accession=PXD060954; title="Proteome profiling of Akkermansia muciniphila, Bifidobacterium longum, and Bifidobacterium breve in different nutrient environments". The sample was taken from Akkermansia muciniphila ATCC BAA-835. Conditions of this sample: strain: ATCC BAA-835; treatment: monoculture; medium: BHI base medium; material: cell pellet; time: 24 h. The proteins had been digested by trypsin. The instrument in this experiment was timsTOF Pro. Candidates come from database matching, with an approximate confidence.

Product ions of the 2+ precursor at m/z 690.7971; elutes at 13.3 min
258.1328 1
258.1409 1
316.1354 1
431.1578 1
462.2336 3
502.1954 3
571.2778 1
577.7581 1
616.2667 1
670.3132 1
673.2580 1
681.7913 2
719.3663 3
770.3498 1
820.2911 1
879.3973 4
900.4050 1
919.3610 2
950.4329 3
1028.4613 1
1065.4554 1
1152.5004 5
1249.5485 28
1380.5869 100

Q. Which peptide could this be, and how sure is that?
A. MPSDAC(cam)GTVWEK
Certainty: 99%

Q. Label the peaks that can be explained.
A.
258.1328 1 ?
258.1409 1 y2-H2O
316.1354 1 b3
431.1578 1 b4
462.2336 3 y3
502.1954 3 b5
571.2778 1 ?
577.7581 1 ?
616.2667 1 y11-H2O^2
670.3132 1 ?
673.2580 1 ?
681.7913 2 prec-H2O^2
719.3663 3 y6
770.3498 1 ?
820.2911 1 b8
879.3973 4 y7
900.4050 1 ?
919.3610 2 b9
950.4329 3 y8
1028.4613 1 ?
1065.4554 1 y9
1152.5004 5 y10
1249.5485 28 y11
1380.5869 100 prec

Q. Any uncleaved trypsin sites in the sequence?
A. None were missed.

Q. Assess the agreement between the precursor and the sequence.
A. The calculated m/z equals 690.7998; accordingly, the error equals -3.9 ppm.